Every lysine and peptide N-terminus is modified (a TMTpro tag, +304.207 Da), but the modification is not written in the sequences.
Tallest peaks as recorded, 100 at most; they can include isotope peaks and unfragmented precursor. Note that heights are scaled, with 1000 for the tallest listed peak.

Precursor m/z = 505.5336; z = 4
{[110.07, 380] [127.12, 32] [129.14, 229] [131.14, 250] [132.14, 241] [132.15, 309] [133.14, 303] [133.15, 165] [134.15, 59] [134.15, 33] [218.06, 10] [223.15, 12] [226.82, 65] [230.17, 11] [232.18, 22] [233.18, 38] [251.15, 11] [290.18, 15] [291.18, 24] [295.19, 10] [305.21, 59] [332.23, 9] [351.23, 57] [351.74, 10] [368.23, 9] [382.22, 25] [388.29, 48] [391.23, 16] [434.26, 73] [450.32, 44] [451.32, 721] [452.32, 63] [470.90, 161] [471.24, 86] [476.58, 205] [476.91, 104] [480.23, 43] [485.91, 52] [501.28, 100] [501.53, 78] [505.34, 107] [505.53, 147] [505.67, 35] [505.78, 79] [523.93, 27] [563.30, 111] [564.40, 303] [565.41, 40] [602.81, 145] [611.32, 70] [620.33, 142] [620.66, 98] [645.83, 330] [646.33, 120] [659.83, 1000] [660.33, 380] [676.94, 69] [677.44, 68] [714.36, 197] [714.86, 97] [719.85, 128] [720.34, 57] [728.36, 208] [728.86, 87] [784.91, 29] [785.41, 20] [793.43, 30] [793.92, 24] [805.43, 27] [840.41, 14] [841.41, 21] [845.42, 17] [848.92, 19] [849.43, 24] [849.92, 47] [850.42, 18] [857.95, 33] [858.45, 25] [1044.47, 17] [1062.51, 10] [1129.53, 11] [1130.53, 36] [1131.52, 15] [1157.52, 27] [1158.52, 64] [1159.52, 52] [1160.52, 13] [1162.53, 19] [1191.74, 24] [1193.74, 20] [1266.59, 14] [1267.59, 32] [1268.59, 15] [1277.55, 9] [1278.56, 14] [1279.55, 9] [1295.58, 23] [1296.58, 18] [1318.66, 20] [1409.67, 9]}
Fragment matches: y1 +K 451.32, y2 +L 564.40, y3++ +H 351.23, y10++ 793.43, b1 +E 434.26, b2 +E 563.30, b4 +LE 805.43, b7++ +REN 602.81, b8 +N 1318.66, b8++ 659.83, b9++ +H 728.36, b9+++ 485.91, b10++ +L 784.91, b9-NH3++ 719.85, precursor-NH3++++ 501.28, precursor++++ 505.53, int. HL-CO 223.15, int. HL 251.15, immonium H 110.07, intact tag 305.21, reporter 127.12, reporter 129.14, reporter 131.14, reporter 132.14, reporter 132.15, reporter 133.14, reporter 133.15, reporter 134.15, reporter 134.15, y3++ isotope 351.74, y1 isotope 452.32, precursor-NH3++++ isotope 501.53, precursor++++ isotope 505.78, y2 isotope 565.41, b8++ isotope 660.33, b9-NH3++ isotope 720.34, b9++ isotope 728.86, b10++ isotope 785.41
Leading candidate: EELERENNHLK [0.99]
Calculated monoisotopic mass: 2018.1042 Da | Measured neutral mass: 2018.105 Da | Order not shown by the fragments: L3-E4, R5-N7

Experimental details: Proteins were subjected to digestion with trypsin. Instrument | Orbitrap Fusion Lumos.